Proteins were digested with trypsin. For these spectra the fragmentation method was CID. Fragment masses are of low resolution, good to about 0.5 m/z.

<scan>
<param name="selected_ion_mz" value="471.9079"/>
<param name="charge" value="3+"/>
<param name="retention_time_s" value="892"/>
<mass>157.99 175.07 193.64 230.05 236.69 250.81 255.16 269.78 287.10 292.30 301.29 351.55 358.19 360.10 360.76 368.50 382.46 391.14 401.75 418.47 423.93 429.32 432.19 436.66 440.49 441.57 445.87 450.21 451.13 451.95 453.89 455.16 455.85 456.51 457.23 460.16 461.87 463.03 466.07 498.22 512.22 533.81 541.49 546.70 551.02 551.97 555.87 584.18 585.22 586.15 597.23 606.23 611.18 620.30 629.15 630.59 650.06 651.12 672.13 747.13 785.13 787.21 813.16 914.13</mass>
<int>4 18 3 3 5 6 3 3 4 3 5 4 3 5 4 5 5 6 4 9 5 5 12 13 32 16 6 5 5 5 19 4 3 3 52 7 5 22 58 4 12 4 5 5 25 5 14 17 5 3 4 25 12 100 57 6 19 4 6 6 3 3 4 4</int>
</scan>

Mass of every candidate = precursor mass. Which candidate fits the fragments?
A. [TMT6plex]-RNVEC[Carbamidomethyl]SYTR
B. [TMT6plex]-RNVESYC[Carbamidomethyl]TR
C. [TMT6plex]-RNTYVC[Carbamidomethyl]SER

[TMT6plex]-RNTYVC[Carbamidomethyl]SER, choice C. Matched b and y ion counts: 6 for A, 7 for B and 15 for C.

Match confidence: 0.99
Identified fragments: y1 at 175.07 | y3 at 391.14 | y4 at 551.02 | y5 at 650.06 | y6 at 813.16 | y7++ at 457.23 | b5++ at 432.19 | b6++ at 512.22 | b7++ at 555.87 | b8++ at 620.30 | b3-NH3 at 584.18 | b8-H2O++ at 611.18 | a1 at 358.19 | precursor-H2O+++ at 466.07 | y4 isotope at 551.97 | b3-NH3 isotope at 585.22 | y5 isotope at 651.12